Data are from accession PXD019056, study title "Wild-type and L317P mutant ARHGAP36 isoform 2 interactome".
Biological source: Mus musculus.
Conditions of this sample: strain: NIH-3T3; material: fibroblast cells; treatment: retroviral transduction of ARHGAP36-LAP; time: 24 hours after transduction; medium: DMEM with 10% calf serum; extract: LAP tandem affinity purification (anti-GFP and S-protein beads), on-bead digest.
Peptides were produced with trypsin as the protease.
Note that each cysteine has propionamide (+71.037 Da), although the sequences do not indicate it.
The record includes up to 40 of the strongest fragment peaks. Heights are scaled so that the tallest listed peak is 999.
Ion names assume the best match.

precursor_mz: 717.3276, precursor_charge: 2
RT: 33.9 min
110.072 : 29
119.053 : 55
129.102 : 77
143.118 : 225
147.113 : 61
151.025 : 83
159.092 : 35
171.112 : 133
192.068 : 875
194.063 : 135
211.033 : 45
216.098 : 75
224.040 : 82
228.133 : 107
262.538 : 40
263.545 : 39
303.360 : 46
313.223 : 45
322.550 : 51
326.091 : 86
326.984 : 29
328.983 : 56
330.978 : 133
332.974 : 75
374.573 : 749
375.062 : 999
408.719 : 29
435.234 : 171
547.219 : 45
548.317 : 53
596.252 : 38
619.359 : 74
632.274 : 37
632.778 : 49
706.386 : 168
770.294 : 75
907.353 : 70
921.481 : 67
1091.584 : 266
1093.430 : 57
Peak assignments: 147.113 [y1]; 596.252 [y5]; 770.294 [y6]; 907.353 [y7]; 1093.430 [y8]; 547.219 [y8^2]; 632.274 [y10^2]; 171.112 [b2]; 228.133 [b3]; 129.102 [y1-H2O]; 143.118 [a2]; 110.072 [immonium H]; 159.092 [immonium W]; 632.778 [y10^2 13C]
First choice: AVGIWHCGSCMK
How sure: almost certain
Other possibilities: nothing close
Precursor mass error: -0.5 ppm; Cleavages seen: 7 of 11; Protein's organism: Mus musculus; Order taken from the database: A1-V2, G8-M11